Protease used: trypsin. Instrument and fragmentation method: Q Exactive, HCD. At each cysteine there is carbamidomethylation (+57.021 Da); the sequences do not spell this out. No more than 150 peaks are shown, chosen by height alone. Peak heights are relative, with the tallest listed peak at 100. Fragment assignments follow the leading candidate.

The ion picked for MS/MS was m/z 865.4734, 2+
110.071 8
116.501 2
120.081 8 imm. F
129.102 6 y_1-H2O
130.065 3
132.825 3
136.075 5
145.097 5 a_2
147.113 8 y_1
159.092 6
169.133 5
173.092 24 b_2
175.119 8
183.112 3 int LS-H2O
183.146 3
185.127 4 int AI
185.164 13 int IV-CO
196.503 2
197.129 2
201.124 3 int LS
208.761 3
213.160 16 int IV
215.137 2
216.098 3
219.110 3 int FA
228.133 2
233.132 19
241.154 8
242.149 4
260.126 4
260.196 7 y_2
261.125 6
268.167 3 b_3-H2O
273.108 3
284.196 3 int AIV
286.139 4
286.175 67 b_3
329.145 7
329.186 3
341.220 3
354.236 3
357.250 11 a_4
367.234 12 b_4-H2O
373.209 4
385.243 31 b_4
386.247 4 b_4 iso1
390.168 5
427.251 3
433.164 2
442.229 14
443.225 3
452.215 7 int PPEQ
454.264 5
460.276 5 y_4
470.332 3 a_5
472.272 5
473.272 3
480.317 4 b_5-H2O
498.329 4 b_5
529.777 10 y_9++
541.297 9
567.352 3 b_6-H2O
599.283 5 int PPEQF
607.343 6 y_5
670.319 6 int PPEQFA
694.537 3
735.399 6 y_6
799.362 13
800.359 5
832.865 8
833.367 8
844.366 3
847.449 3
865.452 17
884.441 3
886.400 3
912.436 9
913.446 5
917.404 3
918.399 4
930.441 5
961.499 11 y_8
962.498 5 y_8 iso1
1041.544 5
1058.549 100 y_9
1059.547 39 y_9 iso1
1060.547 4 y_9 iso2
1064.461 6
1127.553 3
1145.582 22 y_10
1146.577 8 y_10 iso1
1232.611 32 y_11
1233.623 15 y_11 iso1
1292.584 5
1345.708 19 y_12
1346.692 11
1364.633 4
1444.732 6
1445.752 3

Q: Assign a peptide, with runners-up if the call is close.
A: TAIVLSSPPEQFAELK, 99%

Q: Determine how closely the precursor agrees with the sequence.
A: Theoretical m/z = 865.4722, thus error = +1.4 ppm.